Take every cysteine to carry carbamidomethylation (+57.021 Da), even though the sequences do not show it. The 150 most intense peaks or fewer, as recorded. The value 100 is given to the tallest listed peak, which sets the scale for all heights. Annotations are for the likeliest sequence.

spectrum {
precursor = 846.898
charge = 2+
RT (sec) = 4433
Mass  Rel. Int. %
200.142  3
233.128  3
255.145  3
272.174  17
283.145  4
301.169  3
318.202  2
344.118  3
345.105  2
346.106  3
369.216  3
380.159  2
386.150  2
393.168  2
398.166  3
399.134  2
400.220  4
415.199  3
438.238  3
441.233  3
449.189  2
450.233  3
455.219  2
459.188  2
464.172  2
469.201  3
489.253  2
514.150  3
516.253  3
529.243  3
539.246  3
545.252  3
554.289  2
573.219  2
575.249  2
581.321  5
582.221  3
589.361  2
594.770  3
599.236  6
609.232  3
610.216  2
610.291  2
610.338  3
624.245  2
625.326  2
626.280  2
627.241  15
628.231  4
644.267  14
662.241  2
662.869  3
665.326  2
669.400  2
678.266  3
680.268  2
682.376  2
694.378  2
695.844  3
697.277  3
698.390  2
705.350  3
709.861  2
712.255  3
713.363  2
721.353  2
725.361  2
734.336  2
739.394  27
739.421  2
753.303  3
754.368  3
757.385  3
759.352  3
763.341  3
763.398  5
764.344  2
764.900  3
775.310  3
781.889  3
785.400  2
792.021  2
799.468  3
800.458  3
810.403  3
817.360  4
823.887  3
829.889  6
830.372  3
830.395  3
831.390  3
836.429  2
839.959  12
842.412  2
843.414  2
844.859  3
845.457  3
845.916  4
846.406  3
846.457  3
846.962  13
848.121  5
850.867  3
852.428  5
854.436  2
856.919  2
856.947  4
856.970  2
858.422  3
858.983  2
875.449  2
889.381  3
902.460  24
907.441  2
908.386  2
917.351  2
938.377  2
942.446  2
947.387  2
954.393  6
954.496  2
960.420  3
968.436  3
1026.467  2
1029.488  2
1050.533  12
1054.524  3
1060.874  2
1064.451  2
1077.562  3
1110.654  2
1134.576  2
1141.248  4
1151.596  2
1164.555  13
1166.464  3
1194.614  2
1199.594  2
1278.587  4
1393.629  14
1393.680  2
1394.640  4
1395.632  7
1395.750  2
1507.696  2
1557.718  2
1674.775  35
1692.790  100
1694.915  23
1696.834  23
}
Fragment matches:
- 581.321: y5
- 682.376: y6
- 739.394: y7
- 902.460: y8
- 1164.555: y10
- 1278.587: y11
- 1393.629: y12
- 415.199: b3
- 529.243: b4
- 644.267: b5
- 954.393: b7
- 516.253: y9-H2O++
- 627.241: b5-NH3
- 272.174: a2
- 1692.790: p
- 345.105: internal-DND
- 1394.640: y12 isotope
Assignment: WLDNDFYGTTFSVK - 99%
Theoretical neutral mass: 1691.7831 Da
Intensity explained: 36%
Order not shown by the fragments: W1-L2, T10-K14

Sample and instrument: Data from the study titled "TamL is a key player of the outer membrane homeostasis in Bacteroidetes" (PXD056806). The biological source of the sample is Flavobacterium johnsoniae. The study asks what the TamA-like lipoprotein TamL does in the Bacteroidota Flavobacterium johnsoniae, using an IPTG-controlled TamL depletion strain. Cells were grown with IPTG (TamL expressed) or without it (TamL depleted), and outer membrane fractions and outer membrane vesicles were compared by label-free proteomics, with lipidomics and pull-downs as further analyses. Experimental condition: medium: CYE medium. Proteins were digested with trypsin. The experiment used timsTOF Pro as its mass spectrometer.